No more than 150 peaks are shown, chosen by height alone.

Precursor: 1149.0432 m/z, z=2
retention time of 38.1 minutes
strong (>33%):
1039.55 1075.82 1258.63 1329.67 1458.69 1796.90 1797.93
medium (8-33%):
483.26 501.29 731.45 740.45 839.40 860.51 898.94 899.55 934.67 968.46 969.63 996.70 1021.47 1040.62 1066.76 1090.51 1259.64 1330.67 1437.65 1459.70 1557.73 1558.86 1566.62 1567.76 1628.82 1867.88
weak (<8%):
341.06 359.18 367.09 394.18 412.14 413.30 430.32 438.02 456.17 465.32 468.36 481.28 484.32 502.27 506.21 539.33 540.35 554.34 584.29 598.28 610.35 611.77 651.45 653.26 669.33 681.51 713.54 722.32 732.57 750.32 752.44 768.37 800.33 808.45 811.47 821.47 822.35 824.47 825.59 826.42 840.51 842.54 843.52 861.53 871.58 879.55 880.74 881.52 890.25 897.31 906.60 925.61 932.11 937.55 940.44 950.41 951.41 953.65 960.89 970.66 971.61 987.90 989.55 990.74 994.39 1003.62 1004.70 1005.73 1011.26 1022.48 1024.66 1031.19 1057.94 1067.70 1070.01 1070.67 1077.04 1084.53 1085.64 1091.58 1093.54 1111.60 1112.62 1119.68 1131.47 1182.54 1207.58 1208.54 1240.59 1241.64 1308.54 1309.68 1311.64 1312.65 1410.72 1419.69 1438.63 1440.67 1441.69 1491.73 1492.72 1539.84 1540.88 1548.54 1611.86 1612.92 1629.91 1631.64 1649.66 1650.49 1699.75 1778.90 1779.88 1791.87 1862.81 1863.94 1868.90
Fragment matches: [(731.45, "y7"), (860.51, "y8 +E"), (989.55, "y9 +E"), (1090.51, "y10 +T"), (1258.63, "y12 +PA"), (1329.67, "y13 +A"), (1458.69, "y14 +E"), (1557.73, "y15 +V"), (1628.82, "y16 +A"), (1796.90, "y18 +PA"), (898.94, "y18++"), (1867.88, "y19 +A"), (934.67, "y19++"), (1005.73, "y21++ +AA"), (1070.01, "y22++ +E"), (430.32, "b5"), (501.29, "b6 +A"), (669.33, "b8 +PA"), (740.45, "b9 +A"), (839.40, "b10 +V"), (968.46, "b11 +E"), (1039.55, "b12 +A"), (1207.58, "b14 +PA"), (1308.54, "b15 +T"), (1437.65, "b16 +E"), (1862.81, "b20"), (1075.82, "b23++ +ESA"), (1240.59, "y12-H2O"), (1311.64, "y13-H2O"), (1440.67, "y14-H2O"), (1778.90, "y18-H2O"), (341.06, "b4-H2O"), (412.14, "b5-H2O"), (483.26, "b6-H2O"), (651.45, "b8-H2O"), (722.32, "b9-H2O"), (821.47, "b10-H2O"), (950.41, "b11-H2O"), (1021.47, "b12-H2O"), (1419.69, "b16-H2O"), (996.70, "b21++ or y21-H2O++"), (413.30, "b5-H2O M+1"), (484.32, "b6-H2O M+1"), (502.27, "b6 M+1"), (732.57, "y7 M+1"), (822.35, "b10-H2O M+1"), (840.51, "b10 M+1"), (861.53, "y8 M+1"), (951.41, "b11-H2O M+1"), (969.63, "b11 M+1"), (990.74, "y9 M+1"), (1022.48, "b12-H2O M+1"), (1040.62, "b12 M+1"), (1091.58, "y10 M+1"), (1208.54, "b14 M+1"), (1259.64, "y12 M+1"), (1309.68, "b15 M+1"), (1330.67, "y13 M+1"), (1438.63, "b16 M+1"), (1459.70, "y14 M+1"), (1558.86, "y15 M+1"), (1629.91, "y16 M+1"), (1797.93, "y18 M+1"), (1863.94, "b20 M+1"), (1868.90, "y19 M+1")]
Possible sequences:
- SAEAAAPAAVEAPATEEPKAESAE: 99%
Error: +0.5 ppm
Intensity explained: 82%
Backbone bonds with an ion: 15 of 23
Measured neutral mass: 2296.072 Da

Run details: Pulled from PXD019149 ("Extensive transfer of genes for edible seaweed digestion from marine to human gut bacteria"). Sampled organism(s): Bacteroides thetaiotaomicron. Recorded for this sample: strain: 3731. Digested with trypsin. Tandem mass spectra were obtained on LTQ Orbitrap Classic by means of CID fragmentation. Fragment m/z values are accurate only to about 0.5.